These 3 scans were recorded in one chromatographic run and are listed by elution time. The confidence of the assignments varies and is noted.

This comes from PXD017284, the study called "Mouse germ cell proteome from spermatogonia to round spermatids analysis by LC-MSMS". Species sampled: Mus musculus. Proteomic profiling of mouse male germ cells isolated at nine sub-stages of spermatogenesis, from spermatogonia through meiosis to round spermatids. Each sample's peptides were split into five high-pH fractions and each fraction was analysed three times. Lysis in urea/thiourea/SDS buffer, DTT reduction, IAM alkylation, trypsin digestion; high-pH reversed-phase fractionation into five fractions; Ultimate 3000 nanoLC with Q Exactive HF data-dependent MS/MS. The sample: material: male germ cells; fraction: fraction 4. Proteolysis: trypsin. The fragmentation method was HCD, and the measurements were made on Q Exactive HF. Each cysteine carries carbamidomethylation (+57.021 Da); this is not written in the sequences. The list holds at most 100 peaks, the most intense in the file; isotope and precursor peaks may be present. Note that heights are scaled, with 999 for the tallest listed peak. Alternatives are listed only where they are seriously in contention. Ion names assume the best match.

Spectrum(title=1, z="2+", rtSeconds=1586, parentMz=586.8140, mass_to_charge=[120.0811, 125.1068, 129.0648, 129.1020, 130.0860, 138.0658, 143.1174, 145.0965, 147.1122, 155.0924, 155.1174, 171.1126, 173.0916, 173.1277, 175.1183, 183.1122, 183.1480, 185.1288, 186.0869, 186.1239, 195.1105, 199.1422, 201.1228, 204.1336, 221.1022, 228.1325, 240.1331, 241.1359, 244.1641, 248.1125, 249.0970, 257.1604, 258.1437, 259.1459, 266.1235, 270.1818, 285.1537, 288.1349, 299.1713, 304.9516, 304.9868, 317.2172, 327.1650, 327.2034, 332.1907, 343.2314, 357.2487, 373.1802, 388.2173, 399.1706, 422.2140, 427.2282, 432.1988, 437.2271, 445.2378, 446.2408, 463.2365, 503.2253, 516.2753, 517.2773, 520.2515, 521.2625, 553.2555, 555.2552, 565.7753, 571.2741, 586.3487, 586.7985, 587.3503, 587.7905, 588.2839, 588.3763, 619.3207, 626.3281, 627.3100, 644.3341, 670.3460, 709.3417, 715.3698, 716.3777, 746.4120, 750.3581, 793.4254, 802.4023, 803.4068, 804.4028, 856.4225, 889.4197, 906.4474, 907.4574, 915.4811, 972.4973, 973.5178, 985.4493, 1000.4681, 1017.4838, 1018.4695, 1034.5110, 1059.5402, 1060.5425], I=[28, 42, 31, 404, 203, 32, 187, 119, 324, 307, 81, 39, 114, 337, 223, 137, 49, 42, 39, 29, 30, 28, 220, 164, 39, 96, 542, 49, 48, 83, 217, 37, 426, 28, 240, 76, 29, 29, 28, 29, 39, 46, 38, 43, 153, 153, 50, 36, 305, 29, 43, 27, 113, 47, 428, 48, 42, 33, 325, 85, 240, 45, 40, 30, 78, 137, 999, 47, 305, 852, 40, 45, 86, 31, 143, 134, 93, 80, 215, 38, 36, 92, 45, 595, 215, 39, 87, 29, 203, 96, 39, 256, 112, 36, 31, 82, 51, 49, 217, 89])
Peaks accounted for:
| m/z | ion |
|---|---|
| 129.0648 | int AG |
| 129.1020 | y1-18 |
| 130.0860 | y1-17 |
| 143.1174 | int GL-28 |
| 147.1122 | y1 |
| 171.1126 | int GL |
| 173.1277 | a2 |
| 183.1122 | b2-18 |
| 186.1239 | y2-18 |
| 201.1228 | b2 |
| 204.1336 | y2 |
| 240.1331 | b3-18 |
| 241.1359 | b3-18 M+1 |
| 258.1437 | b3 |
| 259.1459 | b3 M+1 |
| 388.2173 | y4 |
| 427.2282 | y5-18 |
| 445.2378 | y5 |
| 446.2408 | y5 M+1 |
| 516.2753 | y6 |
| 517.2773 | y6 M+1 |
| 521.2625 | y12-18(2+) |
| 626.3281 | y7-18 |
| 627.3100 | y7-17 |
| 644.3341 | y7 |
| 715.3698 | y8 |
| 716.3777 | y8 M+1 |
| 802.4023 | y9 |
| 803.4068 | y9 M+1 |
| 804.4028 | y9 M+2 |
| 915.4811 | y10 |
| 972.4973 | y11 |
| 1059.5402 | y12 |
| 1060.5425 | y12 M+1 |
Likeliest peptide: LSGLSAQAGPSGK
P(correct): 0.99
Theoretical neutral mass: 1171.6197 Da
Order taken from the database: P10-S11

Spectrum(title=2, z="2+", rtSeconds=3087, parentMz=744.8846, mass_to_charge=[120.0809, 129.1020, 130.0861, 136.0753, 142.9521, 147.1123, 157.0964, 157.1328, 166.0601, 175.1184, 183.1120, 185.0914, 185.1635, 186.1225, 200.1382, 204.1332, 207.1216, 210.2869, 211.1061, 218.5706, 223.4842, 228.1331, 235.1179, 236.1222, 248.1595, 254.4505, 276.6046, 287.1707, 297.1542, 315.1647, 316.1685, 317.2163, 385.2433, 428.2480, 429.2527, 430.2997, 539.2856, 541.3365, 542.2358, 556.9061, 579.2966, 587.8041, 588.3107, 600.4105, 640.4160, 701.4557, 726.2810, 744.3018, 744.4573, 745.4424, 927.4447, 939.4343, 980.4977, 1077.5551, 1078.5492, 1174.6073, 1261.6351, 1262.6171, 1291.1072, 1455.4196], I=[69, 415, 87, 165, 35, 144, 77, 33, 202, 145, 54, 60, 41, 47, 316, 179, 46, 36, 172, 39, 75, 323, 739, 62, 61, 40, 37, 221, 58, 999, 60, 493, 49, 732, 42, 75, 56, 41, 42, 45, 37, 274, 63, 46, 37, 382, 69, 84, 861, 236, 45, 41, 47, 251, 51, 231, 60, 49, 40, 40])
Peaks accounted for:
| m/z | ion |
|---|---|
| 129.1020 | y1-18 |
| 130.0861 | y1-17 |
| 147.1123 | y1 |
| 157.0964 | int SP-28 |
| 185.0914 | int SP |
| 200.1382 | a2 |
| 211.1061 | b2-17 |
| 228.1331 | b2 |
| 248.1595 | y2 |
| 287.1707 | a3 |
| 297.1542 | b3-18 |
| 315.1647 | b3 |
| 316.1685 | b3 M+1 |
| 539.2856 | y10(2+) |
| 579.2966 | y11-17(2+) |
| 587.8041 | y11(2+) |
| 588.3107 | y11(2+) M+1 |
| 980.4977 | y9 |
| 1077.5551 | y10 |
| 1078.5492 | y10 M+1 |
| 1174.6073 | y11 |
| 1261.6351 | y12 |
Likeliest peptide: NLSPPSVSSQMITK
P(correct): 0.90
Theoretical neutral mass: 1487.7654 Da
Order taken from the database: N1-L2, S6-I12

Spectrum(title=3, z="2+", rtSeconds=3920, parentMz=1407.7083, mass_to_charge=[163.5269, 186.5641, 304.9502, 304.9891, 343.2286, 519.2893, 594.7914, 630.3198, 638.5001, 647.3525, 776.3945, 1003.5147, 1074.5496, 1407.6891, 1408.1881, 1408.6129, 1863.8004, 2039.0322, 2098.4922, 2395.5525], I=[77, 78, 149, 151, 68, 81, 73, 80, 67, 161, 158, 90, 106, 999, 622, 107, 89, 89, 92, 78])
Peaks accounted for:
| m/z | ion |
|---|---|
| 519.2893 | y4 |
| 630.3198 | y5-17 |
| 647.3525 | y5 |
| 776.3945 | y6 |
| 1003.5147 | y8 |
| 1074.5496 | y9 |
| 2039.0322 | b18 |
Likeliest peptide: NPSTNFREPVQQLTQAQVEQMQLK
P(correct): 0.60